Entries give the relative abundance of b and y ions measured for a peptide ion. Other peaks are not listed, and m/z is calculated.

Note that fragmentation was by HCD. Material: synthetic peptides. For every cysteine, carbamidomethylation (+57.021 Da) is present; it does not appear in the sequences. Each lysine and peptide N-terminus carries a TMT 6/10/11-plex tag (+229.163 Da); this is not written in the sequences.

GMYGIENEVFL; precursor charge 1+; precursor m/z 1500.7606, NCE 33
287.192 , 13 "b1"
418.232 , 34 "b2"
581.295 , 34 "b3"
638.317 , 64 "b4"
751.401 , 48 "b5"
880.444 , 50 "b6"
994.487 , 42 "b7"
1123.529 , 100 "b8"
1222.598 , 49 "b9"
1369.666 , 17 "b10"

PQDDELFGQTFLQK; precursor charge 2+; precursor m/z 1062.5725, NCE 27
376.276 , 63 "y1"
455.282 , 16 "b2"
504.334 , 46 "y2"
570.308 , 100 "b3"
617.418 , 27 "y3"
685.335 , 68 "b4"
764.487 , 13 "y4"
814.378 , 20 "b5"
865.534 , 16 "y5"
899.465 , 2 "y13++"
927.462 , 21 "b6"
993.593 , 6 "y6"
1050.615 , 28 "y7"
1074.531 , 22 "b7"
1131.552 , 6 "b8"
1197.683 , 13 "y8"
1259.611 , 7 "b9"
1310.767 , 8 "y9"
1360.658 , 5 "b10"
1439.810 , 12 "y10"
1507.727 , 4 "b11"
1554.837 , 12 "y11"
1620.811 , 4 "b12"
1669.864 , 1 "y12"

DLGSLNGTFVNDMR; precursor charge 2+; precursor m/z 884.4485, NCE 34
175.119 , 13 "y1"
306.159 , 100 "y2"
345.197 , 36 "b1"
421.186 , 3 "y3"
458.281 , 13 "b2"
515.303 , 9 "b3"
535.229 , 3 "y4"
602.335 , 13 "b4"
634.298 , 2 "y5"
715.419 , 9 "b5"
781.366 , 3 "y6"
829.462 , 9 "b6"
886.483 , 5 "b7"
939.435 , 5 "y8"
987.531 , 8 "b8"
1053.478 , 5 "y9"
1134.599 , 6 "b9"
1166.562 , 3 "y10"
1233.668 , 3 "b10"
1253.594 , 3 "y11"
1310.616 , 7 "y12"
1423.700 , 5 "y13"
1462.738 , 7 "b12"
1593.778 , 2 "b13"

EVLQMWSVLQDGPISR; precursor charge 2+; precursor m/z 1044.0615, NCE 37
175.119 , 9 "y1"
262.151 , 3 "y2"
359.213 , 48 "b1"
458.281 , 32 "b2"
472.288 , 9 "y4"
529.309 , 100 "y5"
571.365 , 24 "b3"
644.336 , 3 "y6"
699.424 , 31 "b4"
772.395 , 2 "y7"
830.464 , 17 "b5"
885.479 , 5 "y8"
984.547 , 3 "y9"
1016.544 , 5 "b6"
1071.579 , 8 "y10"
1103.576 , 6 "b7"
1202.644 , 3 "b8"
1257.659 , 6 "y11"
1388.699 , 4 "y12"
1516.758 , 2 "y13"
1629.842 , 3 "y14"

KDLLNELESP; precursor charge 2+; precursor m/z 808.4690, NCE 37
116.071 , 15 "y1"
203.103 , 14 "y2"
521.837 , 28 "b5++"
586.358 , 100 "b6++"
587.428 , 3 "b1"
642.900 , 42 "b7++"
702.455 , 9 "b2"
707.421 , 44 "b8++"
750.937 , 13 "b9++"
815.539 , 5 "b3"
928.623 , 4 "b4"
1042.666 , 6 "b5"
1171.709 , 10 "b6"
1284.793 , 3 "b7"
1413.835 , 2 "b8"

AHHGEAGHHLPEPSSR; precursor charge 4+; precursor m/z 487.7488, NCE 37
175.119 , 11 "y1"
288.166 , 6 "b3++"
301.207 , 13 "b1"
316.677 , 7 "b4++"
336.669 , 7 "y6++"
381.198 , 8 "b5++"
388.527 , 7 "b9+++"
416.717 , 12 "b6++"
438.266 , 34 "b2"
445.228 , 23 "b7++"
446.236 , 70 "y4"
513.757 , 47 "b8++"
582.286 , 11 "b9++"
672.331 , 100 "y6"
687.355 , 4 "b11++"
785.415 , 8 "y7"
832.426 , 5 "b6"
889.448 , 22 "b7"

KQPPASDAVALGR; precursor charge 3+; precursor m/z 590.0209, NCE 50
175.119 , 83 "y1"
232.140 , 24 "y2"
294.218 , 51 "b1++"
345.224 , 14 "y3"
358.247 , 68 "b2++"
406.773 , 14 "b3++"
416.262 , 21 "y4"
455.300 , 3 "b4++"
490.818 , 13 "b5++"
515.330 , 11 "y5"
534.334 , 7 "b6++"
586.367 , 85 "y6"
587.428 , 29 "b1"
591.848 , 100 "b7++"
627.366 , 10 "b8++"
701.394 , 9 "y7"
715.487 , 18 "b2"
788.426 , 16 "y8"
859.463 , 17 "y9"
956.516 , 24 "y10"
1053.569 , 17 "y11"
1182.688 , 4 "b7"